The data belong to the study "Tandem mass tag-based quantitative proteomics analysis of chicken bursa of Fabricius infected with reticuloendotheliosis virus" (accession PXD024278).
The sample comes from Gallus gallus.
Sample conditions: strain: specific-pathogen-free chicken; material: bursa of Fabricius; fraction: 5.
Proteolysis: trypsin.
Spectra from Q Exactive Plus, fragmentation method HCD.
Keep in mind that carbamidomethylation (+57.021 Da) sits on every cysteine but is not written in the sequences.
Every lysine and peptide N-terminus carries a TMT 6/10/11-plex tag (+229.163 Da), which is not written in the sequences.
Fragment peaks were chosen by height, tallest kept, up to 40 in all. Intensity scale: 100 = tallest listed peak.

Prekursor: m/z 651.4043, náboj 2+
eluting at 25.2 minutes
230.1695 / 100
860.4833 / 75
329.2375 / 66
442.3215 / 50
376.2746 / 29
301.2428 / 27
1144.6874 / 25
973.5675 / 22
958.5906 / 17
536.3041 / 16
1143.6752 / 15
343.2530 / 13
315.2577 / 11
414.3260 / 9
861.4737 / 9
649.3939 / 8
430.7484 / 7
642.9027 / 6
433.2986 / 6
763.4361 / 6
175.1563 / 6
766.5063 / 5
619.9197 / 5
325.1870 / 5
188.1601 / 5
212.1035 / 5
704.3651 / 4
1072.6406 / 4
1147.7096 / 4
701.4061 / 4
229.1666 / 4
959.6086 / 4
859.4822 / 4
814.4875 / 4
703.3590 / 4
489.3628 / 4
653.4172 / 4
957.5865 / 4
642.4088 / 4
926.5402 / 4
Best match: VLPNLCK [firm, 99%]
PTMs: only the fixed ones | Calculated mass: 1300.7943 Da | Error: -0.2 ppm | Intensity explained: 72% | Bond coverage: 6 of 6 | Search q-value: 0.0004 | Protein: Fibrillin 3 (FBN3, A0A8V1AI65) | Position in protein: 2155-2161 | Order not shown by the fragments: none
Annotated peaks:
230.1695 / 100 tag ion
860.4833 / 75 y5
329.2375 / 66 b1
442.3215 / 50 b2
376.2746 / 29 y1
301.2428 / 27 a1
1144.6874 / 25 unknown
973.5675 / 22 y6
958.5906 / 17 unknown
536.3041 / 16 y2
1143.6752 / 15 unknown
343.2530 / 13 unknown
315.2577 / 11 unknown
414.3260 / 9 a2
861.4737 / 9 unknown
649.3939 / 8 y3
430.7484 / 7 y5²⁺
642.9027 / 6 unknown
433.2986 / 6 unknown
763.4361 / 6 y4
175.1563 / 6 unknown
766.5063 / 5 b5
619.9197 / 5 unknown
325.1870 / 5 int. LPN
188.1601 / 5 unknown
212.1035 / 5 int. PN
704.3651 / 4 unknown
1072.6406 / 4 unknown
1147.7096 / 4 unknown
701.4061 / 4 unknown
229.1666 / 4 unknown
959.6086 / 4 unknown
859.4822 / 4 unknown
814.4875 / 4 unknown
703.3590 / 4 unknown
489.3628 / 4 unknown
653.4172 / 4 b4
957.5865 / 4 unknown
642.4088 / 4 unknown
926.5402 / 4 b6